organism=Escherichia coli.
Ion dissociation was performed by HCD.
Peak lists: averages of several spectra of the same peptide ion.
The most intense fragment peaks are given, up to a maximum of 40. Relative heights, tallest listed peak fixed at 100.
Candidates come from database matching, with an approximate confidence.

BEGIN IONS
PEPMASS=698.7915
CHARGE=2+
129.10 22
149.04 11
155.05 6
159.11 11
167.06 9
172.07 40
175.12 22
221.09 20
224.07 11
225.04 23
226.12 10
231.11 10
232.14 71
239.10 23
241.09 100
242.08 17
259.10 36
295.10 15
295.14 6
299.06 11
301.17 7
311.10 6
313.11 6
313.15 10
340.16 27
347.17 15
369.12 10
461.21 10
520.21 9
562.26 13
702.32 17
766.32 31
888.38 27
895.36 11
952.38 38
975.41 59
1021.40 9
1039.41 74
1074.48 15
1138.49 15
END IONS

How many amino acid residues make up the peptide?
It contains 14 residues.

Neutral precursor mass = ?
Subtract 1.00728 from the m/z and multiply the result by 2: 1395.568 Da.

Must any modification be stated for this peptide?
Yes. To report: oxidation on M9 and deamidation on N12.

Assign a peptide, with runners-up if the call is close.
{"NGSVSGEGM[Oxidation]TNN[Deamidated]GR": "secure"}

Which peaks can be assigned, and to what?
b(2)-NH3 at 155.05, b(2) at 172.07, y(1) at 175.12, a(3) at 231.11, y(2) at 232.14, b(3)-H2O at 241.09, b(3)-NH3 at 242.08, b(3) at 259.10, b(4)-H2O at 340.16, y(3) at 347.17, y(4) at 461.21, y(10) 2+ at 520.21, y(5) at 562.26, y(7)-CH4SO at 702.32, y(7) at 766.32, y(9)-CH4SO at 888.38, y(8) at 895.36, y(9) at 952.38, y(10)-CH4SO at 975.41, y(10)-H2O at 1021.40, y(10) at 1039.41, y(11)-CH4SO at 1074.48, y(11) at 1138.49

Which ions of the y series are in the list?
y1, y2, y3, y4, y5, y7, y8, y9, y10 and y11.

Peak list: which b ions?
b2 and b3.

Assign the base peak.
The signal at m/z 241.09 is annotated b(3)-H2O: the first 3 residues (NGS), charge 1+ after loss of water.